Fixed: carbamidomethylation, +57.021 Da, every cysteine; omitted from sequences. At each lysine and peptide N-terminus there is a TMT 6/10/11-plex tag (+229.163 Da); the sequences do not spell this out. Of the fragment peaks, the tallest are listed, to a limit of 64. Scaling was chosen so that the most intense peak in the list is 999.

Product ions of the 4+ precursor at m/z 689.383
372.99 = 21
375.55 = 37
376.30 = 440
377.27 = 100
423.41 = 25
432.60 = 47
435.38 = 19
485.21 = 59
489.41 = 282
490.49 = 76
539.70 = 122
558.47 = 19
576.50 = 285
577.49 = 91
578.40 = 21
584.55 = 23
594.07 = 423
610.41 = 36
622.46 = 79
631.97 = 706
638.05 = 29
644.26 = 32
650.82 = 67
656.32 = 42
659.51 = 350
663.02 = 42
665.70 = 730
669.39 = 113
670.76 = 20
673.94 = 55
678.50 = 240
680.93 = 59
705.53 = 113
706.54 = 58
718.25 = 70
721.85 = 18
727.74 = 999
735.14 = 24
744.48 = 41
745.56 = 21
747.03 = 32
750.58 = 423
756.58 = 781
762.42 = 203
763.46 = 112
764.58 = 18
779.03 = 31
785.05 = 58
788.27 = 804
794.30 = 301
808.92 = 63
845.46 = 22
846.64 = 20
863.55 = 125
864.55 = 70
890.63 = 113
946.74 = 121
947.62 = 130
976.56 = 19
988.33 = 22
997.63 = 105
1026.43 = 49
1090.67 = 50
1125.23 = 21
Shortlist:
1. M(ox)PEHQKNIYYITGESLK (confidence 99%)
Order not shown by the fragments: M1-Y9
Fragment annotation:
372.99 = 21 ?
375.55 = 37 ?
376.30 = 440 y1
377.27 = 100 ?
423.41 = 25 ?
432.60 = 47 ?
435.38 = 19 ?
485.21 = 59 ?
489.41 = 282 y2
490.49 = 76 y2 isotope
539.70 = 122 b9³⁺
558.47 = 19 ?
576.50 = 285 y3
577.49 = 91 y3 isotope
578.40 = 21 ?
584.55 = 23 ?
594.07 = 423 b10³⁺
610.41 = 36 ?
622.46 = 79 ?
631.97 = 706 ?
638.05 = 29 ?
644.26 = 32 ?
650.82 = 67 ?
656.32 = 42 ?
659.51 = 350 ?
663.02 = 42 ?
665.70 = 730 ?
669.39 = 113 ?
670.76 = 20 ?
673.94 = 55 ?
678.50 = 240 ?
680.93 = 59 ?
705.53 = 113 y4
706.54 = 58 y4 isotope
718.25 = 70 ?
721.85 = 18 ?
727.74 = 999 ?
735.14 = 24 ?
744.48 = 41 y5-H2O
745.56 = 21 ?
747.03 = 32 ?
750.58 = 423 ?
756.58 = 781 ?
762.42 = 203 y5
763.46 = 112 y5 isotope
764.58 = 18 ?
779.03 = 31 ?
785.05 = 58 ?
788.27 = 804 ?
794.30 = 301 ?
808.92 = 63 ?
845.46 = 22 y6-H2O
846.64 = 20 ?
863.55 = 125 y6
864.55 = 70 y6 isotope
890.63 = 113 ?
946.74 = 121 b11²⁺
947.62 = 130 ?
976.56 = 19 ?
988.33 = 22 ?
997.63 = 105 ?
1026.43 = 49 ?
1090.67 = 50 ?
1125.23 = 21 ?

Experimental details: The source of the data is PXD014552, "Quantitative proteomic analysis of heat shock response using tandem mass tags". Sample species: Saccharomyces cerevisiae. Yeast proteome changes during the heat shock response were quantified with TMT 2-plex labelling to assess the precision of peptide-level quantitation using multinotch MS3. Each labelled mix combines two conditions, was fractionated by basic-pH reversed-phase chromatography, and was analysed as a series of fractions; three such experiments were run. Recorded for this sample: run type: fraction series; method: TMT 2-plex, multinotch SPS-MS3, Orbitrap Fusion; fraction: super-fraction 8. MS2 resolution: low (0.5 m/z tolerance).